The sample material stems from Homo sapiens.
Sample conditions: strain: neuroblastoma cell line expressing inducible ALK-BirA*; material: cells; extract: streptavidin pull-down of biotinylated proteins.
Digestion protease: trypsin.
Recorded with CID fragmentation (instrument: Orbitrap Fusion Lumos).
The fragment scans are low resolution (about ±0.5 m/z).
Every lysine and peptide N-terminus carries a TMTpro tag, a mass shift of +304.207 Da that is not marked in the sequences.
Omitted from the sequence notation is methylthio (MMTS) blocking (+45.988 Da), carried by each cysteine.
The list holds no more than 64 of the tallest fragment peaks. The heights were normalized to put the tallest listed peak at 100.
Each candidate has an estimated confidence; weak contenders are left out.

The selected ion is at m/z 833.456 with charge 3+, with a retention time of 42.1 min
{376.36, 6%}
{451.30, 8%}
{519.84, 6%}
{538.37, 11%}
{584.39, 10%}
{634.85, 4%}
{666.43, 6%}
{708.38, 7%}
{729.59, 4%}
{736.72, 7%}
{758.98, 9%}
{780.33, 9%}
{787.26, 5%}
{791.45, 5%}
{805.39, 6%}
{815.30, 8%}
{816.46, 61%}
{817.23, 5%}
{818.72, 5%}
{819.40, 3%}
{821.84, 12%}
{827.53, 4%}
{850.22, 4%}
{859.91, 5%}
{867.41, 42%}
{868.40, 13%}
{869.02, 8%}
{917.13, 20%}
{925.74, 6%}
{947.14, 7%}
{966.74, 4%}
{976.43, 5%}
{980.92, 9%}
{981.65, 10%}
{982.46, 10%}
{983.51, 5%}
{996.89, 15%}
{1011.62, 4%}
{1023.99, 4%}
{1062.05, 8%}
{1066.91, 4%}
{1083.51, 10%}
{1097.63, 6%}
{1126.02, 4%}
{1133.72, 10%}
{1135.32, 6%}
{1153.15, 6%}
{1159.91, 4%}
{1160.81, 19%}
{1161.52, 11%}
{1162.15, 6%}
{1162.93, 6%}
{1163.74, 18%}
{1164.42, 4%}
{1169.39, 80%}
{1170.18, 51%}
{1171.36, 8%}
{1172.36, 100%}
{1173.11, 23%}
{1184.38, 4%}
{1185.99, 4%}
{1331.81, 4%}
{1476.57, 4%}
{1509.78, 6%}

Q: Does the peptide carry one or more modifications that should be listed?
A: No reportable modification.

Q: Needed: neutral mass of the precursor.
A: Result 2497.346 Da; calc: (m/z − 1.00728) × 3.

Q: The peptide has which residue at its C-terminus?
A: Lysine, symbol K.

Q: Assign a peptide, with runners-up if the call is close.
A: ATEKETFTDSNQSK
Reliability: 99%

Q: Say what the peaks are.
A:
451.30 → y1
538.37 → y2
780.33 → y4
867.41 → y5
982.46 → y6
1083.51 → y7
947.14 → y11++
1011.62 → y12++
1062.05 → y13++
376.36 → b1
519.84 → b4++
584.39 → b5++
634.85 → b6++
758.98 → b8++
816.46 → b9++
859.91 → b10++
917.13 → b11++
980.92 → b12++
868.40 → y5 isotope
983.51 → y6 isotope

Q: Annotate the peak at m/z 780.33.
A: The peak at m/z 780.33 is the ion y4, which here means the last 4 residues (NQSK), charge 1+.

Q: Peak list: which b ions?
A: b1, b4, b5, b6, b8, b9, b10, b11 and b12.

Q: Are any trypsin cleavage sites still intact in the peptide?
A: 1, namely after K4.

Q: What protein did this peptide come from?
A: Tyrosine-protein phosphatase non-receptor type 13 (PTPN13, Q12923), residues 1290 to 1303.